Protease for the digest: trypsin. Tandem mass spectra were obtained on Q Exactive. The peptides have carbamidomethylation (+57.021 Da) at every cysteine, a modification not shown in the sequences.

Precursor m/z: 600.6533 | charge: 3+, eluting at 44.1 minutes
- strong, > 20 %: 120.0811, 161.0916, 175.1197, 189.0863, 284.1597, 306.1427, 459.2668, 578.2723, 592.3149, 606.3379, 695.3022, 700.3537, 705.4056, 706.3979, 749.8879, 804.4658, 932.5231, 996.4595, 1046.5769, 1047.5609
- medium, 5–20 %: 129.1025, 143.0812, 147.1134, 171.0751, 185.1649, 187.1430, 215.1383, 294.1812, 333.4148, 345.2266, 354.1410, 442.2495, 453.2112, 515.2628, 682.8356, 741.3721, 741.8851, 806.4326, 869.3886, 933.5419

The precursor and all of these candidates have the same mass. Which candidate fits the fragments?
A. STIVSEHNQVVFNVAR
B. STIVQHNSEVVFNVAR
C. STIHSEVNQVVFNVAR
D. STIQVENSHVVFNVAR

The peptide is STIVSEHNQVVFNVAR (A). The b and y ion matches total 14 for A, 11 for B, 12 for C and 10 for D.

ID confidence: confident, 99%
Ion assignments:
- 120.08: imm F
- 161.09: a2
- 171.08: b2-H2O
- 175.12: y1
- 187.14: internal TI-CO
- 189.09: b2
- 215.14: internal TI
- 284.16: b3-H2O
- 345.23: y3
- 354.14: internal SEH
- 442.25: y4-NH3
- 453.21: internal VSEH
- 459.27: y4
- 592.31: y10^2
- 606.34: y5
- 700.35: y12^2
- 705.41: y6
- 741.37: y13-NH3^2
- 749.89: y13^2
- 804.47: y7
- 806.43: y14^2
- 932.52: y8
- 996.46: b9
- 1046.58: y9